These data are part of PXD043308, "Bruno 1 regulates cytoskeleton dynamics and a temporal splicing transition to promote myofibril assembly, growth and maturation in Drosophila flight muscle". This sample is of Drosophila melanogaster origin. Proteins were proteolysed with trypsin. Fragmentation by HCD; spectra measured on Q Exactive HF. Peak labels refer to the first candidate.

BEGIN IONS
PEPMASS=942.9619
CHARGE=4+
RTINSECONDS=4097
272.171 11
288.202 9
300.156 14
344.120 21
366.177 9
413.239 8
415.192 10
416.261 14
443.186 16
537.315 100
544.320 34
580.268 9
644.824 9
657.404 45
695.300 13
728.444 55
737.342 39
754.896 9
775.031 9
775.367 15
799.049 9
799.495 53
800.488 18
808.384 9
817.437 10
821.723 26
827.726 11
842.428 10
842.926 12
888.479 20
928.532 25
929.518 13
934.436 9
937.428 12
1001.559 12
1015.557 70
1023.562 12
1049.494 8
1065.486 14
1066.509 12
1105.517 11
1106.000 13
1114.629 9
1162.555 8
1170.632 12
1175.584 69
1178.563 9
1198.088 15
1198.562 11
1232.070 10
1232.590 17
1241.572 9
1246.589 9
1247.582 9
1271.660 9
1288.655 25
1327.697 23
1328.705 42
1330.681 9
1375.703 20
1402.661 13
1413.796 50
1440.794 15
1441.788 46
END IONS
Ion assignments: [(288.20, "y2"), (416.26, "y3"), (544.32, "y4"), (657.40, "y5"), (728.44, "y6"), (928.53, "y8"), (1015.56, "y9"), (1175.58, "y10"), (1288.66, "y11"), (1375.70, "y12"), (366.18, "b3"), (580.27, "b5"), (695.30, "b6"), (808.38, "b7"), (937.43, "b8"), (1065.49, "b9"), (1178.56, "b10"), (934.44, "b17²⁺"), (1105.52, "b21²⁺"), (737.34, "b21³⁺"), (775.03, "b22³⁺"), (827.73, "b24³⁺"), (1232.59, "b11-NH3"), (1232.07, "b24-H2O²⁺"), (300.16, "int. ADL"), (775.37, "b22³⁺ 13C")]
Candidate: LHDDVDLEQIAAESHGHVGADLASLC[Carbamidomethyl]SEAALQQIR (firm, 99%)
Modifications: carbamidomethylation on C26
Elemental formula: C158H254N48O57S
Monoisotopic mass: 3767.8173 Da
Precursor mass error: +0.3 ppm
Share of listed intensity explained: 45%
Observed mass: 3767.818 Da
Order not fixed by the main ion series: L1-D3, D4-V5, A11-H17, V18-D21, E28-A29, I34-R35
Likely co-fragmented peptide: DNNVLGTFDLTGVPPAPR (2+, m/z 941.99): y2 272.17, b3 344.12, b4 443.19, y5 537.32, y13 1327.70, y14 1440.79